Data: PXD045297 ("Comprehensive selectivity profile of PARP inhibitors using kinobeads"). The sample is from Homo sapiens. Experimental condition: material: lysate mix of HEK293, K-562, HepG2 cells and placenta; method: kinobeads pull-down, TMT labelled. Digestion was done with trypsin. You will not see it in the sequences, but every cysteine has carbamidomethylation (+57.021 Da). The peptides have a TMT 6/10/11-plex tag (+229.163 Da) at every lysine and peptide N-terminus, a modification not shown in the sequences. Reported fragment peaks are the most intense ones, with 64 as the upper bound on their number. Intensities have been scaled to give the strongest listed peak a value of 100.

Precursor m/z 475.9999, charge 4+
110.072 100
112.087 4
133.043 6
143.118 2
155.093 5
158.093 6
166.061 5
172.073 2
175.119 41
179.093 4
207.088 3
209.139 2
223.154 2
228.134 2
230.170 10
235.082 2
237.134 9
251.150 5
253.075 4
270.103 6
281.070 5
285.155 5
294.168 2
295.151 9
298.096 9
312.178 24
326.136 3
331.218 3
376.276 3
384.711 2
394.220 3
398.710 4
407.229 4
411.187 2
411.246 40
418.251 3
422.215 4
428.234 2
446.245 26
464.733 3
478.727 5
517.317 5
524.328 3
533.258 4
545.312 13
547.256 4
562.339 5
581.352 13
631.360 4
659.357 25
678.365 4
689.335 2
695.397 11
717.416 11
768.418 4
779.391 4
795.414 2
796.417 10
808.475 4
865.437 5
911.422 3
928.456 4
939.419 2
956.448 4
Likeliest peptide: ESVNHCHLNGIVHR
Conf.: confident
Next best: -
PTMs: only the fixed ones; Calculated monoisotopic mass: 1899.9689 Da; Precursor mass error: +0.8 ppm; Protein: Calcium/calmodulin-dependent protein kinase type II subunit delta (CAMK2D, Q13557); Observed mass: 1899.970 Da; Order not fixed by the main ion series: E1-S2
Annotation:
110.072 100 imm H
112.087 4 imm R-NH3
133.043 6 imm C(cam)
143.118 2 n/a
155.093 5 n/a
158.093 6 y1-NH3
166.061 5 n/a
172.073 2 int(NG)
175.119 41 y1
179.093 4 n/a
207.088 3 n/a
209.139 2 int(VH-CO)
223.154 2 int(HL-CO)
228.134 2 int(LN)
230.170 10 cleaved tag
235.082 2 n/a
237.134 9 int(VH)
251.150 5 int(HL)
253.075 4 n/a
270.103 6 int(HC-CO)
281.070 5 n/a
285.155 5 int(LNG)
294.168 2 y2-H2O
295.151 9 y2-NH3
298.096 9 int(HC)
312.178 24 y2
326.136 3 n/a
331.218 3 a1
376.276 3 n/a
384.711 2 n/a
394.220 3 y3-NH3
398.710 4 b5++
407.229 4 n/a
411.187 2 n/a
411.246 40 y3
418.251 3 a2
422.215 4 int(HLNG)
428.234 2 b2-H2O
446.245 26 b2
464.733 3 n/a
478.727 5 b6++
517.317 5 a3
524.328 3 y4
533.258 4 n/a
545.312 13 b3
547.256 4 b7++
562.339 5 n/a
581.352 13 y5
631.360 4 a4
659.357 25 b4
678.365 4 y6-NH3
689.335 2 b10++
695.397 11 y6
717.416 11 n/a
768.418 4 a5
779.391 4 b5-NH3
795.414 2 b12++
796.417 10 b5
808.475 4 y7
865.437 5 n/a
911.422 3 n/a
928.456 4 a6
939.419 2 b6-NH3
956.448 4 b6